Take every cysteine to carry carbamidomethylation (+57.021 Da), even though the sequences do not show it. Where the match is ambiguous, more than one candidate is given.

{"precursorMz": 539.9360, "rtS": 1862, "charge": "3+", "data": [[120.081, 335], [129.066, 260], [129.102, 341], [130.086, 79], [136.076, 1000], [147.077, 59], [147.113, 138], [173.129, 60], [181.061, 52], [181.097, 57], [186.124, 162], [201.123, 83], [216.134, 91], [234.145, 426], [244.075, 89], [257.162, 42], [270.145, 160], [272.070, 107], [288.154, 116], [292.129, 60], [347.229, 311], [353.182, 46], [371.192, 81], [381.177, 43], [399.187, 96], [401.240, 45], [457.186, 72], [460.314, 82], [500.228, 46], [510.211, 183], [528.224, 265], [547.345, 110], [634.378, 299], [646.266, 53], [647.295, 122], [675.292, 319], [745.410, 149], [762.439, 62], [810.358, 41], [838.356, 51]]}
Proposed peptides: {"ECGKAFYQSSILSK": "confident"}
Mods: only the fixed ones
Formula: C71H112N18O23S
Calculated monoisotopic mass: 1616.7868 Da
Error: -0.4 ppm
Bonds covered: 7 of 13
Precursor neutral mass: 1616.786 Da
Residues the ladder does not order: E1-Y7
Marked peaks: 120.081 = immonium F | 129.102 = y1-18 | 130.086 = y1-17 | 136.076 = immonium Y | 147.113 = y1 | 173.129 = int. SI-28 | 186.124 = int. GK | 201.123 = int. SI | 216.134 = y2-18 | 234.145 = y2 | 257.162 = int. GKA | 270.145 = int. SSI-18 | 272.070 = b2-18 | 288.154 = int. SSI | 292.129 = int. YQ | 347.229 = y3 | 401.240 = int. SSIL | 457.186 = b4-18 | 460.314 = y4 | 528.224 = b5-18 | 547.345 = y5 | 634.378 = y6 | 675.292 = b6-18 | 745.410 = y7-17 | 762.439 = y7 | 838.356 = b7-18

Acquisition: Sample conditions: run type: standard. The method of fragmentation was HCD. Source: synthetic peptides.